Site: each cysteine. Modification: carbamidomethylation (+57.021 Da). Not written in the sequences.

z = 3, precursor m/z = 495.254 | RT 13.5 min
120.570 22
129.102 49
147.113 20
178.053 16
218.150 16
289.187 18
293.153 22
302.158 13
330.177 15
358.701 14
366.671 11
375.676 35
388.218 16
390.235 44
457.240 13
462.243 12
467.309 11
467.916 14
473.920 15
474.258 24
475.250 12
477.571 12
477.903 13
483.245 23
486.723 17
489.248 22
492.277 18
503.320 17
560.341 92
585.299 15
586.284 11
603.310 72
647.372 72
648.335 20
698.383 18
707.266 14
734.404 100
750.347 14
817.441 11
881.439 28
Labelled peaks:
147.113: y1
218.150: y2
289.187: y3
390.235: y4
503.320: y5
560.341: y6
647.372: y7
734.404: y8
881.439: y9
388.218: b4
475.250: b5
603.310: b6
302.158: b6^2+
750.347: b7
375.676: b7^2+
129.102: y1-H2O
358.701: y8-H2O^2+
817.441: y9-CH4SO
457.240: b5-H2O
585.299: b6-H2O
586.284: b6-NH3
293.153: b6-H2O^2+
366.671: b7-H2O^2+
473.920: prec-CH4SO^3+
489.248: prec-H2O^3+
474.258: prec-CH4SO^3+ iso1
Interpretation: KSTASQM[+15.9949]SSGITAAK (prob. 0.99)
Modified residues: oxidation on M7
Chemical formula: C59H106N18O24S
Bond coverage: 11 of 14
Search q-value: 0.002
Protein: Mitotic chromosome and X-chromosome-associated protein mix-1 (mix-1, Q09591)
Location: 405-419
Precursor neutral mass: 1482.740 Da
Peptide ends: one end was not made by the enzyme
Order not fixed by the main ion series: K1-A4

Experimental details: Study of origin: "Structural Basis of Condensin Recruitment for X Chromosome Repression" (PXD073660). Taxonomy: Caenorhabditis elegans. Recorded for this sample: treatment: BS3 cross-linking; dose: 0.5 mM BS3; extract: in-gel trypsin digest of cross-linked bands. Proteins were subjected to digestion with trypsin. Spectra from Orbitrap Ascend.